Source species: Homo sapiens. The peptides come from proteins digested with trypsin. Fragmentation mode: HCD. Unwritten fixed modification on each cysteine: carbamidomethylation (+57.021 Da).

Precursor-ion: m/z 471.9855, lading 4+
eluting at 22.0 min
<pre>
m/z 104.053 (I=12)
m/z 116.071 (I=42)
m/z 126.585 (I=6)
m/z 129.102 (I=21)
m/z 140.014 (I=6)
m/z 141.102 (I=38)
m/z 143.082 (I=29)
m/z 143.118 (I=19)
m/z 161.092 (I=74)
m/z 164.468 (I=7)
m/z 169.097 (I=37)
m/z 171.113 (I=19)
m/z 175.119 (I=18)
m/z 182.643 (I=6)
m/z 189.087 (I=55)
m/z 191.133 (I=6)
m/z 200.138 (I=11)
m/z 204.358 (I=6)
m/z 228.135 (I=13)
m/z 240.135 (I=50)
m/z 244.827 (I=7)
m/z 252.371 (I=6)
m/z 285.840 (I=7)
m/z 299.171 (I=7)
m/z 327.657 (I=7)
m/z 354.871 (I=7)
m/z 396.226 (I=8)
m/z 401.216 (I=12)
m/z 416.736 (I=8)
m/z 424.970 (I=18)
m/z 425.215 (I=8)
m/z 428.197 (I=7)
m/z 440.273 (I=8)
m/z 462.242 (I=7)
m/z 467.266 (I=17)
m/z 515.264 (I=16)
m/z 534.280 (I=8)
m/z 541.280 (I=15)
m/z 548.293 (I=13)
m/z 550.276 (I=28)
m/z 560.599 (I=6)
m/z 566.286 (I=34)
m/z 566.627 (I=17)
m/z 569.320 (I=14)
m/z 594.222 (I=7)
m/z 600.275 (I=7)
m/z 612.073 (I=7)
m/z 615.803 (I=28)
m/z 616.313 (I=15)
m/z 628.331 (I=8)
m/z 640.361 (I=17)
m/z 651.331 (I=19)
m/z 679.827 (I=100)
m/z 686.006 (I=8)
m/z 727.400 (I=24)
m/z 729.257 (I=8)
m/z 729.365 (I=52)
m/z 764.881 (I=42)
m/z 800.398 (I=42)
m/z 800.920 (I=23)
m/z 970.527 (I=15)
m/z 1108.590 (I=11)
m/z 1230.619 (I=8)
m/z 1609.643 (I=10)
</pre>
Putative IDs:
1. STPAAVGAMEDKSAEHKR, probability 0.99
Formula: C77H129N25O28S
Intensity explained: 64%
Protein's organism: Homo sapiens
Precursor neutral mass: 1883.913 Da
Order taken from the database: S1-T2, G7-A8, E10-S13, H16-K17
Fragment annotation: 104.053 [M immonium] | 141.102 [internal PA-CO] | 143.082 [internal AA] | 143.118 [internal AV-CO] | 161.092 [a(2)] | 169.097 [internal PA] | 171.113 [internal AV] | 175.119 [y(1)] | 189.087 [b(2)] | 228.135 [internal AVG] | 240.135 [internal PAA] | 299.171 [internal AAVG] | 396.226 [internal PAAVG] | 424.970 [y(16)^4] | 440.273 [y(3)] | 541.280 [y(9)-H2O^2] | 550.276 [y(9)^2] | 566.286 [y(16)^3] | 569.320 [y(4)] | 615.803 [y(10)^2] | 640.361 [y(5)] | 679.827 [y(12)^2] | 729.365 [y(13)^2] | 764.881 [y(14)^2] | 800.398 [y(15)^2]